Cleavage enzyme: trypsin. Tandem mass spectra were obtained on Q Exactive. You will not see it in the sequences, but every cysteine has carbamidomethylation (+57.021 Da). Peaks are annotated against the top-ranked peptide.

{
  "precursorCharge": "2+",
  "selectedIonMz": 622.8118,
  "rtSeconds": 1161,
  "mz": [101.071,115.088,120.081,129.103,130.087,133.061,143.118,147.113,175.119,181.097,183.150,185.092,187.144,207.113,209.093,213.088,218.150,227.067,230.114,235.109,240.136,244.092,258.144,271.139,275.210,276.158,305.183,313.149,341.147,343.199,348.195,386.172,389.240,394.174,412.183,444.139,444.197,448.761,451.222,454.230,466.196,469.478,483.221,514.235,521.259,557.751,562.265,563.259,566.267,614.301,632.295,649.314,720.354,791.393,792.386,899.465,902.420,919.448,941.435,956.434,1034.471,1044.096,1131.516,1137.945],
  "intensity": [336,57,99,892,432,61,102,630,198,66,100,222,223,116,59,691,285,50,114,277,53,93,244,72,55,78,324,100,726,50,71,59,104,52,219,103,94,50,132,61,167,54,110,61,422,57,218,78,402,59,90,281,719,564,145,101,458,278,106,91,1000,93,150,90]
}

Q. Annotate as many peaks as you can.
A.
m/z 147.113: y1
m/z 218.150: y2
m/z 305.183: y3
m/z 521.259: y5
m/z 649.314: y6
m/z 720.354: y7
m/z 791.393: y8
m/z 919.448: y9
m/z 1034.471: y10
m/z 1131.516: y11
m/z 566.267: y11²⁺
m/z 454.230: b4
m/z 129.103: y1-H2O
m/z 130.087: y1-NH3
m/z 632.295: y6-NH3
m/z 902.420: y9-NH3
m/z 451.222: y9-H2O²⁺
m/z 557.751: y11-NH3²⁺
m/z 183.150: a2
m/z 614.301: p-NH3²⁺
m/z 185.092: internal PD-CO
m/z 213.088: internal PD
m/z 244.092: internal DQ
m/z 271.139: internal QAA
m/z 341.147: internal PDQ
m/z 412.183: internal PDQA
m/z 483.221: internal PDQAA
m/z 101.071: imm. Q

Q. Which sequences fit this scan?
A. IPDQAAQSESAK
Confidence: 99%
Competing matches: -

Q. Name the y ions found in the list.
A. y1, y2, y3, y5, y6, y7, y8, y9, y10 and y11.

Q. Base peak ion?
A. It is y10 at m/z 1034.471: the last 10 residues (DQAAQSESAK), charge 1+.

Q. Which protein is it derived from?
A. HTH cro/C1-type domain-containing protein (HMPREF9195_02266, A0AA87TE20, Treponema medium), residues 253 to 264.